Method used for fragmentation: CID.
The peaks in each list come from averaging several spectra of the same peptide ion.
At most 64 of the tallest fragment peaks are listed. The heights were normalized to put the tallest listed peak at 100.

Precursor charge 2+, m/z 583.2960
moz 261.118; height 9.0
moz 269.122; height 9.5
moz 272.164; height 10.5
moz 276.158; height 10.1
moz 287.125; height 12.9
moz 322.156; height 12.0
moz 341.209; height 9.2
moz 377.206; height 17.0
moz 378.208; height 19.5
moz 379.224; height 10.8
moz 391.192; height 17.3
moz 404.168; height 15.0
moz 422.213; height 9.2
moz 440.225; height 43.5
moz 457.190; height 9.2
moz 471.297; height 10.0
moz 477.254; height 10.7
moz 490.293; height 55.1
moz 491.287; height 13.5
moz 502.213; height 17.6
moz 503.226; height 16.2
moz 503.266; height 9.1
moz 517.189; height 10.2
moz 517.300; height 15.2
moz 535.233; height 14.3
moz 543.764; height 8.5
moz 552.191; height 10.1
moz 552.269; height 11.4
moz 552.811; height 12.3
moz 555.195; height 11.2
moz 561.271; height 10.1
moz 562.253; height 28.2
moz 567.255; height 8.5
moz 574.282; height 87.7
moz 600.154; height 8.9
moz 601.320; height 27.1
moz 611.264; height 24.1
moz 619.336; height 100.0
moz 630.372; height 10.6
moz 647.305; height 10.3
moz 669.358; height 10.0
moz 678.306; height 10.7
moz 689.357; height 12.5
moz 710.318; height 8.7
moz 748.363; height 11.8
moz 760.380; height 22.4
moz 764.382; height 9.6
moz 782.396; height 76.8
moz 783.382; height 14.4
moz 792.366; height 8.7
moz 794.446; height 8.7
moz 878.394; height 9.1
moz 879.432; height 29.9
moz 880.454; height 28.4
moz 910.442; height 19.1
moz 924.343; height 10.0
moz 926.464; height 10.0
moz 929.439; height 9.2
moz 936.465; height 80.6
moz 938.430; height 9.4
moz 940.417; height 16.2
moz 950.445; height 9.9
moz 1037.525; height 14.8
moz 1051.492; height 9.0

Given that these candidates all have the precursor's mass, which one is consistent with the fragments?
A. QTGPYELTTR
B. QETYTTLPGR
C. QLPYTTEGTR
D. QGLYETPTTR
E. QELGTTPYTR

Answer: A
Totals of matched b and y ions: 10 for A, 2 for B, 2 for C, 3 for D and 2 for E.

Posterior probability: 0.99
Identified fragments: y2 = 276.158, y3 = 377.206, y4 = 490.293, y5 = 619.336, y6 = 782.396, y7 = 879.432, y7++ = 440.225, y8 = 936.465, y9 = 1037.525, b3 = 287.125, y5-H2O = 601.320, y6-H2O = 764.382, b3-H2O = 269.122, precursor-H2O++ = 574.282, internal-PY = 261.118, y4 iso1 = 491.287